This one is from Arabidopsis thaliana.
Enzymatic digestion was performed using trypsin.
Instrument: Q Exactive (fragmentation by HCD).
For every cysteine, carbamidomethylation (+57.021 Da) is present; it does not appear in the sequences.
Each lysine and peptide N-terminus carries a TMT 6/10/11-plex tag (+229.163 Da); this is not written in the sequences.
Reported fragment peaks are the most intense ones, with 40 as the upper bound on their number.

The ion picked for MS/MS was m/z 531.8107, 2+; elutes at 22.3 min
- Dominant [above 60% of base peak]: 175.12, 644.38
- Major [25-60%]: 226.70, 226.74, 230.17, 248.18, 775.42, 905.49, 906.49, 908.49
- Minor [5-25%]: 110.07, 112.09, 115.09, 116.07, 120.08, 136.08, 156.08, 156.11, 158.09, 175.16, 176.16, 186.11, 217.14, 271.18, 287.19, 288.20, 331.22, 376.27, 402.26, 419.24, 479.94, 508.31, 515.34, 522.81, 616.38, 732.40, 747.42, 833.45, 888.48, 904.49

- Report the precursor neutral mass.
  1061.607 Da, calculated as (m/z − 1.00728) × 2.

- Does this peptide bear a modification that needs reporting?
  No, none.

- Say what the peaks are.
  175.12 y1; 288.20 y2; 419.24 y3; 732.40 y6; 331.22 b1; 402.26 b2; 515.34 b3; 644.38 b4; 775.42 b5; 158.09 y1-NH3; 271.18 y2-NH3; 616.38 a4; 747.42 a5; 522.81 prec-H2O(2+); 112.09 imm(R-NH3); 230.17 cleaved tag

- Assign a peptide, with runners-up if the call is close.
  TALEMLR
Match confidence: high, 99%

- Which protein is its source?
  (thale cress) hypothetical protein (AT9943_LOCUS14341, A0A7G2ETM9), residues 441 to 447 (not unique: other genes encoding it, 9).

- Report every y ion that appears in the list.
  y1, y2, y3 and y6.

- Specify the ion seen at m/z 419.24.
  Peak at m/z 419.24, assigned y3: the last 3 residues (MLR), charge 1+.